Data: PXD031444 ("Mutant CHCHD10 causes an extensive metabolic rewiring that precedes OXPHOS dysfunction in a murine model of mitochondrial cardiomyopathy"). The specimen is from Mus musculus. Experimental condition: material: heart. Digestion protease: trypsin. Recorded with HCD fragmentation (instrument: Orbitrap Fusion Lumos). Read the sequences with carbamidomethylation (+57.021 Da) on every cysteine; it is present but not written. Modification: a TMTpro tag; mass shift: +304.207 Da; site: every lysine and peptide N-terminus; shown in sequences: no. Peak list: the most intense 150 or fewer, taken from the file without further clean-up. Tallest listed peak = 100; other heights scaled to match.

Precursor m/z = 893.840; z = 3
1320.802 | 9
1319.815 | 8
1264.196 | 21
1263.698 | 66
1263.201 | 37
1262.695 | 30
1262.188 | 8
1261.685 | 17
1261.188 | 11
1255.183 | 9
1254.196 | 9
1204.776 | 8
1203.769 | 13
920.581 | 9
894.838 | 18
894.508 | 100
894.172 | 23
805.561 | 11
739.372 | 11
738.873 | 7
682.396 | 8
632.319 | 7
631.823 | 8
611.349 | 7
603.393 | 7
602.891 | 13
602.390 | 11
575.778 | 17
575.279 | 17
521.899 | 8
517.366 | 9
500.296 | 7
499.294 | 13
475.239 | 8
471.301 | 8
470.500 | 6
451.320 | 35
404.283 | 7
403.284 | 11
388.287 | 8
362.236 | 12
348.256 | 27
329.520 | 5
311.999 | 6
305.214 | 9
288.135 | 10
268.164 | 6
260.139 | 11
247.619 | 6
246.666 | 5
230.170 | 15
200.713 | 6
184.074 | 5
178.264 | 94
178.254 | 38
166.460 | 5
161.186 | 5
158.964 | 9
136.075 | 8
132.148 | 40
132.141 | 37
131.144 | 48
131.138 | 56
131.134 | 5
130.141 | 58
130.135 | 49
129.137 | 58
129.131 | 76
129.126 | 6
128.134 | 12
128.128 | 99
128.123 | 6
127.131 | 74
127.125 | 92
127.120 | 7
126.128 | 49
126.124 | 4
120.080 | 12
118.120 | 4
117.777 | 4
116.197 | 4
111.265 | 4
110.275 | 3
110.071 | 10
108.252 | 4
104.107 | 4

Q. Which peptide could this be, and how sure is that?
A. {"GHYTEGAELVDAVLDVVRK": "firm, 99%"}

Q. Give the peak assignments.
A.
- immonium H, 110.07
- reporter, 126.12
- reporter, 126.13
- reporter, 127.12
- reporter, 127.13
- reporter, 127.13
- reporter, 128.12
- reporter, 128.13
- reporter, 128.13
- reporter, 129.13
- reporter, 129.13
- reporter, 129.14
- reporter, 130.14
- reporter, 130.14
- reporter, 131.13
- reporter, 131.14
- reporter, 131.14
- reporter, 132.14
- reporter, 132.15
- immonium Y, 136.08
- intact tag, 305.21
- b1, 362.24
- y4^2+, 403.28
- y1, 451.32
- a2, 471.30
- b6^2+, 475.24
- b2, 499.29
- b2 M+1, 500.30
- b8^2+, 575.28
- b8^2+ M+1, 575.78
- y8^2+, 602.39
- y8^2+ M+1, 602.89
- y8^2+ M+2, 603.39
- b9^2+, 631.82
- b9^2+ M+1, 632.32
- b11^2+, 738.87
- b11^2+ M+1, 739.37
- y4, 805.56
- y5, 920.58
- y8, 1203.77
- y8 M+1, 1204.78